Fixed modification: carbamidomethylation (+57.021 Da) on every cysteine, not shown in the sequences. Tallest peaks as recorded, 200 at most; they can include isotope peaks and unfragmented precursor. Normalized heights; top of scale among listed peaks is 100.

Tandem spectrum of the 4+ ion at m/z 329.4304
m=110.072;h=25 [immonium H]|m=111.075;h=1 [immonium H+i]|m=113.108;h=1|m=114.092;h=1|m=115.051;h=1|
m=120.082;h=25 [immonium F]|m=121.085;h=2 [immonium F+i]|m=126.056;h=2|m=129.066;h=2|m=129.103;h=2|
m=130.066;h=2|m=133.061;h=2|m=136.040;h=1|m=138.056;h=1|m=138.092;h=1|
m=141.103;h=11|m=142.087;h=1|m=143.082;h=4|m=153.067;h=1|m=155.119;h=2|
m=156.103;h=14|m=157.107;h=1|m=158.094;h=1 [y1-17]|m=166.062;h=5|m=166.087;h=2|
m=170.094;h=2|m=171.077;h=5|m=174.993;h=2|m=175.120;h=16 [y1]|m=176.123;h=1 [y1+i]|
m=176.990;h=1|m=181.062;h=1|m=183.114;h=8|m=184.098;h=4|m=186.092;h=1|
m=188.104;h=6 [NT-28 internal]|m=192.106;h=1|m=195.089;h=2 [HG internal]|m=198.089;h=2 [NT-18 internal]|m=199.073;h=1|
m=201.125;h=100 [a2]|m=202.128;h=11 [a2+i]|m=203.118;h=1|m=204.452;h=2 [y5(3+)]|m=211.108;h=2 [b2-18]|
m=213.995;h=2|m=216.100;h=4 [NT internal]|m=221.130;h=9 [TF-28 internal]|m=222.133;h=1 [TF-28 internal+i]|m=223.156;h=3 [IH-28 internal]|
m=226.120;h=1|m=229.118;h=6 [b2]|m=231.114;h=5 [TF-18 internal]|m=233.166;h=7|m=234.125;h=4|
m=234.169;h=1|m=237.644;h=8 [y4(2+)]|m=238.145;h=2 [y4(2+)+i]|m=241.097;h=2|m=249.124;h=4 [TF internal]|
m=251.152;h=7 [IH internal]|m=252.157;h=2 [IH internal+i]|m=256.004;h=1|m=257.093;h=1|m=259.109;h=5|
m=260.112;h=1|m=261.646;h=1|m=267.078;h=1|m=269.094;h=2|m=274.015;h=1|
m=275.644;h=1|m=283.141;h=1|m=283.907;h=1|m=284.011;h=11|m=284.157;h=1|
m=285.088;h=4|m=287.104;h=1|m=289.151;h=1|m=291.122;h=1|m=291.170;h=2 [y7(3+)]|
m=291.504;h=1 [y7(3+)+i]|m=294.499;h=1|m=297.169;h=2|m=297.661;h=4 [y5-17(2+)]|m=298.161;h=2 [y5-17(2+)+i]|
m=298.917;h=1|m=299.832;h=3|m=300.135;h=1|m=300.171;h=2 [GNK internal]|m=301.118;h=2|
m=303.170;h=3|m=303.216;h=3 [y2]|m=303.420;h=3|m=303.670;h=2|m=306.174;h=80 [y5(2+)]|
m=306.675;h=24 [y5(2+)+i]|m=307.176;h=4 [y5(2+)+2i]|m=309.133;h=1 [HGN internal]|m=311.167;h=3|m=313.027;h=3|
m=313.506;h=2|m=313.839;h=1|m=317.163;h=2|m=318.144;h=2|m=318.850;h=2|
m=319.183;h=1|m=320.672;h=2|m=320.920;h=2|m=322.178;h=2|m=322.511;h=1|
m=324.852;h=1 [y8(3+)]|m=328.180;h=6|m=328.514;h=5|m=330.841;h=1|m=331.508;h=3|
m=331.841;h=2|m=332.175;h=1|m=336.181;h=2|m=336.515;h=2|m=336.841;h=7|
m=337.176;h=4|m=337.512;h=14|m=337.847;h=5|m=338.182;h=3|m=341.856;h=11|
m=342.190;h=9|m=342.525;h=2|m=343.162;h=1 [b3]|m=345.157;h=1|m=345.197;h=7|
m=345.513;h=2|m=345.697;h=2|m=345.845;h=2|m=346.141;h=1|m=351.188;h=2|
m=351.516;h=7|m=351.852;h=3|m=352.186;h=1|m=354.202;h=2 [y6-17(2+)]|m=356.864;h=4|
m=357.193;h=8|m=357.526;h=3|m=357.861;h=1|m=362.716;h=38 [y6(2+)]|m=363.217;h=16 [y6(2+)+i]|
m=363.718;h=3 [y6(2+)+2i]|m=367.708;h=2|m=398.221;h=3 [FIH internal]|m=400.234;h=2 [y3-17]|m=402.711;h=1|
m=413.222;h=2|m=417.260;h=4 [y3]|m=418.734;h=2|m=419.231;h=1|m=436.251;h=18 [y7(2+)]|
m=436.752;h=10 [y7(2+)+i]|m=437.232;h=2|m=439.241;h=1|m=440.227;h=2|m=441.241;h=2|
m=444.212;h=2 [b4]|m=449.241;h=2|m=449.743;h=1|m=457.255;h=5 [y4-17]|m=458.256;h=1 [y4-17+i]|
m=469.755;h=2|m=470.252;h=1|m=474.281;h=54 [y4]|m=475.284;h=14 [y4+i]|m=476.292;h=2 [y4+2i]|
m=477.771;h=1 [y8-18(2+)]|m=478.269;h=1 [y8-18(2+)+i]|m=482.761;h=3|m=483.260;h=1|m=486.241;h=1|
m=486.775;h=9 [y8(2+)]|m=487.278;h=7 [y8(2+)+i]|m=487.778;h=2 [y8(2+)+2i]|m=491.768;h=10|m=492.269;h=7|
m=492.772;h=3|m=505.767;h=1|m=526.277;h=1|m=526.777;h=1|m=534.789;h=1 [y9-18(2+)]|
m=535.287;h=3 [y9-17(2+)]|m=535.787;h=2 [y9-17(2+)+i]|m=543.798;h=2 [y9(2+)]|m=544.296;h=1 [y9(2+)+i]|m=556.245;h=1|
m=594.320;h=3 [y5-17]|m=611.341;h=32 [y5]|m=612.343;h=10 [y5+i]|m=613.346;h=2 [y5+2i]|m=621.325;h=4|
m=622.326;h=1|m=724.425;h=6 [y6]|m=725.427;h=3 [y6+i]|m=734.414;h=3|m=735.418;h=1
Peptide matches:
- DINTFIHGNKR (prob. 99%)
Modifications: none
Chemical formula: C57H91N19O17
Calculated mass: 1313.6840 Da
Error: +6.4 ppm
Matched intensity: 64%
Bonds covered: 9 of 10
Species: Homo sapiens
Neutral mass: 1313.692 Da

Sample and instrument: The sample was taken from Homo sapiens. Digestion protease: trypsin. Precursor fragmentation: HCD.